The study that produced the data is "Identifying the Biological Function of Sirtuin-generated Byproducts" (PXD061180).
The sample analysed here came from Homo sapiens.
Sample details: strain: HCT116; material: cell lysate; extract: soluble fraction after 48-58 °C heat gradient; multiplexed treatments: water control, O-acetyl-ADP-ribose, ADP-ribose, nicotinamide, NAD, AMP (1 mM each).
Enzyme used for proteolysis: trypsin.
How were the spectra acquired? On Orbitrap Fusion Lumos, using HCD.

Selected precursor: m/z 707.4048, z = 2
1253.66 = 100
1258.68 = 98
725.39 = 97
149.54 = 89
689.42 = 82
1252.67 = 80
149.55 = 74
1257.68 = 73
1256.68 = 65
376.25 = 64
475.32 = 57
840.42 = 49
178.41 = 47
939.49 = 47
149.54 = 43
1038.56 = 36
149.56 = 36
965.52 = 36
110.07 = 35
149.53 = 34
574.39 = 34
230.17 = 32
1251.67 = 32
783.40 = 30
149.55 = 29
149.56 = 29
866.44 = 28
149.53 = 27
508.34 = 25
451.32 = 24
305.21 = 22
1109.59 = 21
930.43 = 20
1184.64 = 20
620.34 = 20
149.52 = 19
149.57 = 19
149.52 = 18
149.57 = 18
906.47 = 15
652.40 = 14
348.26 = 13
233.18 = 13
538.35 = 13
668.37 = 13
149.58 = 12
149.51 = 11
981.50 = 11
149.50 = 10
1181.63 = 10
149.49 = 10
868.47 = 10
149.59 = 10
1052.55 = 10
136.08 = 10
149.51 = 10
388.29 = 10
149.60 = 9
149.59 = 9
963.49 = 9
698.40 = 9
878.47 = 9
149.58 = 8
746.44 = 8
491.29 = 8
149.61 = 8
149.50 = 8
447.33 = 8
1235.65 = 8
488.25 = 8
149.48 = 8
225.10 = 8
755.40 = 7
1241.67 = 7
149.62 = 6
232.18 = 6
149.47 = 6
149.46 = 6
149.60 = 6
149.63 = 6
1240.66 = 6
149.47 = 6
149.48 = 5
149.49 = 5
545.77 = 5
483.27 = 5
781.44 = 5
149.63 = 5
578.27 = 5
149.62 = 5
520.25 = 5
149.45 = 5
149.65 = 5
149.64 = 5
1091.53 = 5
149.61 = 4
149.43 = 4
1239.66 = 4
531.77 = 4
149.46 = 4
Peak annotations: 451.32 is y1 +K[+304.2071], 508.34 is y2 +G, 668.37 is y3 +C[+57.0215], 725.39 is y4 +G, 840.42 is y5 +D, 939.49 is y6 +V, 1038.56 is y7 +V, 376.25 is b1 +[+304.2071]-A, 475.32 is b2 +V, 574.39 is b3 +V, 689.42 is b4 +D, 746.44 is b5 +G, 906.47 is b6 +C[+57.0215], 963.49 is b7 +G, 348.26 is a1, 447.33 is a2, 878.47 is a6, 698.40 is p-H2O²⁺, 305.21 is tag ion
ID: [+304.2071]-AVVDGC[+57.0215]GK[+304.2071]
Reliability: 99%
Other possibilities: none
PTMs: a TMTpro tag on the N-terminus, carbamidomethylation on C6 and a TMTpro tag on K8
Chemical formula: C48[13C]14H106N12[15N]4O18S
Mass error: +0.5 ppm
Bonds covered: 7 of 7
From protein: Glutamate--cysteine ligase catalytic subunit (GCLC, P48506)
Termini: one end was not made by the enzyme